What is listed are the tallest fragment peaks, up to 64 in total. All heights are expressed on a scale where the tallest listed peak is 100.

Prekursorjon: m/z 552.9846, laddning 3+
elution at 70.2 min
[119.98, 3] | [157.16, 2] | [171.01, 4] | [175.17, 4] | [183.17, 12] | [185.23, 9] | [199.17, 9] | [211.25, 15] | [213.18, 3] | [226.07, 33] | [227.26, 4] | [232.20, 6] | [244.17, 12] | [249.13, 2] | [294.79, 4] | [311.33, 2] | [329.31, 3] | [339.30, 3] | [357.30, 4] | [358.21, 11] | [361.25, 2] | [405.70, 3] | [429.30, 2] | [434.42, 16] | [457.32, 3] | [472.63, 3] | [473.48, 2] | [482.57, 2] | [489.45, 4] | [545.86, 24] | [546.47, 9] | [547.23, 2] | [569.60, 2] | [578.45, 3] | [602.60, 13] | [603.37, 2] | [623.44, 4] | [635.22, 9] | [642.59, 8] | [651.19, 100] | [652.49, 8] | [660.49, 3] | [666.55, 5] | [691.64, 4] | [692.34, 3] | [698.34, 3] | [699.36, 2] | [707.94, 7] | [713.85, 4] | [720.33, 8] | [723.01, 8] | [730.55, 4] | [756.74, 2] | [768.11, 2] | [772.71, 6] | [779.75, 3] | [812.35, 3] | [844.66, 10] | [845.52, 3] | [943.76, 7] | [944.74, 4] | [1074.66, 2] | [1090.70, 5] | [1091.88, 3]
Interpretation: GSVIPLFVNQIKEGR - firm
Mods: none | Calculated monoisotopic mass: 1655.9359 Da | Mass error: -2.4 ppm | Matched intensity: 57% | Bond coverage: 10 of 14 | Organism: Methylorubrum extorquens
Interpreted peaks: 175.17 [y1], 226.07 [b3-H2O], 232.20 [y2], 244.17 [b3], 339.30 [b4-H2O], 357.30 [b4], 358.21 [b7++], 361.25 [y3], 434.42 [y11+++], 489.45 [y4], 545.86 [y9++], 602.60 [y5 or y10++], 651.19 [y11++], 730.55 [y6], 844.66 [y7], 845.52 [y7 iso1], 943.76 [y8], 944.74 [y8 iso1], 1090.70 [y9], 1091.88 [y9 iso1]

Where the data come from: The sample derives from Methylorubrum extorquens PA1. Experimental condition: strain: PA1; material: bacterial cells. Digestion was done with trypsin. Fragment spectra were generated by HCD and measured on Orbitrap Fusion. MS2 resolution: low (0.5 m/z tolerance).